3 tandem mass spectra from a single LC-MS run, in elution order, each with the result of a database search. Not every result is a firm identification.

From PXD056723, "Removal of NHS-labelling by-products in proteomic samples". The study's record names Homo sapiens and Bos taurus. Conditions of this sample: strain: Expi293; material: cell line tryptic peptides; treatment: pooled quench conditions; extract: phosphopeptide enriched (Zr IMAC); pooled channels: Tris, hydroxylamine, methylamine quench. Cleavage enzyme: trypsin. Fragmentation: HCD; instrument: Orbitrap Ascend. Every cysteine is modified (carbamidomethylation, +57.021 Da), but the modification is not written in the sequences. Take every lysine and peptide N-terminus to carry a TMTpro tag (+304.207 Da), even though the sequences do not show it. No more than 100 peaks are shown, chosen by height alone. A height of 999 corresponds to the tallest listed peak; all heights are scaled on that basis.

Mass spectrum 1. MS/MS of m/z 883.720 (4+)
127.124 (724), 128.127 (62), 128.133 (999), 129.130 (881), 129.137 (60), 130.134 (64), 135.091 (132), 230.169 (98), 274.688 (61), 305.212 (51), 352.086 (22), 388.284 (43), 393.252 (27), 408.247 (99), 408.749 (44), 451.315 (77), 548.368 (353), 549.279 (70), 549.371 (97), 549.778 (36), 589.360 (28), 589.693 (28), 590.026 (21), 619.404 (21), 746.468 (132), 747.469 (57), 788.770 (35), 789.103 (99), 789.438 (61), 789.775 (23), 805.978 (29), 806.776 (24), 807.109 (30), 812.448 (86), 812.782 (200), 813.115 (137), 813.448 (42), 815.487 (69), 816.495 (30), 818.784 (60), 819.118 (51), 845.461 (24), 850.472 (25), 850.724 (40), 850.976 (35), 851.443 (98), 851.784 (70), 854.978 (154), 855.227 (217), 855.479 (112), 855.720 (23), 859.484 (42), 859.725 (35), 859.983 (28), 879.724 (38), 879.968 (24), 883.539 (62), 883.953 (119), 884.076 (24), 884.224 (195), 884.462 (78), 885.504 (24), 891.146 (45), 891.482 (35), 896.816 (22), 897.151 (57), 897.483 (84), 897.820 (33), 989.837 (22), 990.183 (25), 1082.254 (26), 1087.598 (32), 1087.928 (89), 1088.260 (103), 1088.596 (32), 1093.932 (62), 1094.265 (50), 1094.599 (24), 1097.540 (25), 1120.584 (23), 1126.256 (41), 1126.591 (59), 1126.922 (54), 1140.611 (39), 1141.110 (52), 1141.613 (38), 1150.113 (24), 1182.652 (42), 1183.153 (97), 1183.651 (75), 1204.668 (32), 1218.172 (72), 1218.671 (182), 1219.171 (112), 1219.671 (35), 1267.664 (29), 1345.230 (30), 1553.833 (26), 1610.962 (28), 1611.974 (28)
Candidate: KFSGFSAKPNNSGEAPSS[Phospho]PTPK
Reliability: firm
Peak labels:
  127.124 tag reporter
  128.127 tag reporter
  128.133 tag reporter
  129.130 tag reporter
  129.137 tag reporter
  130.134 tag reporter
  274.688 y2++
  305.212 tag ion
  352.086 int PSS[Phospho]
  408.247 y5-H3PO4++
  408.749 y5-H3PO4++ 13C
  451.315 y1
  548.368 y2
  549.279 y7++
  549.371 y2 13C
  549.778 y7++ 13C
  589.360 b8+++
  589.693 b8+++ 13C
  590.026 b8+++ 13C2
  746.468 y4
  747.469 y4 13C
  788.770 b14+++
  789.103 b14+++ 13C
  789.438 b14+++ 13C2
  789.775 b14+++ 13C3
  812.448 b15+++
  812.782 b15+++ 13C
  813.115 b15+++ 13C2
  813.448 b15+++ 13C3
  815.487 y5-H3PO4
  816.495 y5-H3PO4 13C
  1097.540 y7
  1182.652 b14++
  1183.153 b14++ 13C
  1183.651 b14++ 13C2
  1218.172 b15++
  1218.671 b15++ 13C
  1219.171 b15++ 13C2
  1219.671 b15++ 13C3

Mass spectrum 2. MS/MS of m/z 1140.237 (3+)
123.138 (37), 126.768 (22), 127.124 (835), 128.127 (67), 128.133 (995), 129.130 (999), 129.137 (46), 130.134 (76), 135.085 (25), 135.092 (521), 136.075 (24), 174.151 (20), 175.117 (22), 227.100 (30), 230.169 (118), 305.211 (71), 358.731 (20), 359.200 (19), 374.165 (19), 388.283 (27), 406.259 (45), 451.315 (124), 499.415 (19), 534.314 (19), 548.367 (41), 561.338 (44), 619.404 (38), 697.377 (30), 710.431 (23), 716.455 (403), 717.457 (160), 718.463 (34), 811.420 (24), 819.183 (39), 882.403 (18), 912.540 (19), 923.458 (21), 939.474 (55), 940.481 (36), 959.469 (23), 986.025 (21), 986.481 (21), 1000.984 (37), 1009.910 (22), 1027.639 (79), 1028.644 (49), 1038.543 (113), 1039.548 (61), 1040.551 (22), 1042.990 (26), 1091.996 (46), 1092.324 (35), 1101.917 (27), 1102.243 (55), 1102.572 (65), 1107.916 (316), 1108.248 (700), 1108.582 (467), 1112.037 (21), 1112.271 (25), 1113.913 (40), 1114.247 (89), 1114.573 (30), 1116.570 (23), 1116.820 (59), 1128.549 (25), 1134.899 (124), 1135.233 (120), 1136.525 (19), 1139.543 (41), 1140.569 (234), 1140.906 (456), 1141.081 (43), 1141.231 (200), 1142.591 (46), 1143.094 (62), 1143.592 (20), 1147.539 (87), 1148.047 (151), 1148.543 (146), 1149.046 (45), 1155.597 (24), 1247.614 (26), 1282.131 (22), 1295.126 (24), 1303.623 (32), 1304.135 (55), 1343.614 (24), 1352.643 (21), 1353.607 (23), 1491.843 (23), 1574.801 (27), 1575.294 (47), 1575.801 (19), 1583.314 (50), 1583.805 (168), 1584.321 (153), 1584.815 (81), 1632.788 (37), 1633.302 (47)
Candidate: TQYNQVPSEDFERTPQS[Phospho]PTLPPAK
Reliability: fair
Not ruled out: TQYNQVPSEDFERT[Phospho]PQSPTLPPAK (speculative)
Positional isomers that this scan does not fully resolve.
Peak labels, taking the likeliest candidate:
  127.124 tag reporter
  128.127 tag reporter
  128.133 tag reporter
  129.130 tag reporter
  129.137 tag reporter
  130.134 tag reporter
  136.075 immonium Y
  305.211 tag ion
  358.731 y4++
  406.259 b1
  451.315 y1
  534.314 b2
  619.404 y3
  697.377 b3
  716.455 y4
  717.457 y4 13C
  718.463 y4 13C2
  811.420 b4
  939.474 b5
  940.481 b5 13C
  1027.639 y7
  1028.644 y7 13C
  1038.543 b6
  1039.548 b6 13C
  1040.551 b6 13C2
  1147.539 b17-H3PO4++
  1148.047 b17-H3PO4++ 13C
  1148.543 b17-H3PO4++ 13C2
  1149.046 b17-H3PO4++ 13C3
  1343.614 b20-NH3++
  1352.643 y21-H2O++

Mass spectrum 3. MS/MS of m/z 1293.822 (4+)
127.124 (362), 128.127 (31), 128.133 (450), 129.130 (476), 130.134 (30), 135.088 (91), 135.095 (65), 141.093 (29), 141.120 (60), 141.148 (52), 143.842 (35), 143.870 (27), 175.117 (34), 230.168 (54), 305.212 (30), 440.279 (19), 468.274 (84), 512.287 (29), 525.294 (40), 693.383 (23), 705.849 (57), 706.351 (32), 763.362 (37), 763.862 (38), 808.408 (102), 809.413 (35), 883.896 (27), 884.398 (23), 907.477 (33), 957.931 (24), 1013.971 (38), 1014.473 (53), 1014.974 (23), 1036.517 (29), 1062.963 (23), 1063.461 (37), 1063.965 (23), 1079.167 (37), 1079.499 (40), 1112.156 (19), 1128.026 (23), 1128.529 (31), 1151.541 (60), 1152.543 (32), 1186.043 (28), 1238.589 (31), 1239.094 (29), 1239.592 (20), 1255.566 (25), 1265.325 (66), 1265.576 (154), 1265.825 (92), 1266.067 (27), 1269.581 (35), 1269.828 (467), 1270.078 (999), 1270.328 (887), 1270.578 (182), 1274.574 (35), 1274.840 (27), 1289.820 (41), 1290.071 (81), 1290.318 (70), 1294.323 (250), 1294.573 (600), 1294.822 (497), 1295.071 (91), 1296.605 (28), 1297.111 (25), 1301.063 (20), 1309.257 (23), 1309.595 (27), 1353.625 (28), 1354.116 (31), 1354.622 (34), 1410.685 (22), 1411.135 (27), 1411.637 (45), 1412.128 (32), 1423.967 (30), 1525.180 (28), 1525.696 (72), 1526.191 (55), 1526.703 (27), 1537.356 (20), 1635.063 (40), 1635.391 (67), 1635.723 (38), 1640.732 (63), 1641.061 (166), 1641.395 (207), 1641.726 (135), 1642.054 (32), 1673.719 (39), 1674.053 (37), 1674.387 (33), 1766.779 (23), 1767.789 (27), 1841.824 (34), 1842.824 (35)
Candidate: YGY[Phospho]IPPSYNLPDHPHFHWAQQYPSGRS[Phospho]VTEM[Oxidation]EVMQFLNR
Reliability: speculative
Not ruled out: YGY[Phospho]IPPSYNLPDHPHFHWAQQYPSGRSVT[Phospho]EM[Oxidation]EVMQFLNR (speculative); YGYIPPS[Phospho]YNLPDHPHFHWAQQYPSGRS[Phospho]VTEM[Oxidation]EVMQFLNR (speculative)
Positional isomers that this scan does not fully resolve.
Peak labels, taking the likeliest candidate:
  127.124 tag reporter
  128.127 tag reporter
  128.133 tag reporter
  129.130 tag reporter
  130.134 tag reporter
  175.117 y1
  305.212 tag ion
  440.279 a1
  468.274 b1
  525.294 b2
  808.408 y6
  809.413 y6 13C
  907.477 y7
  1036.517 y8
  1640.732 b24++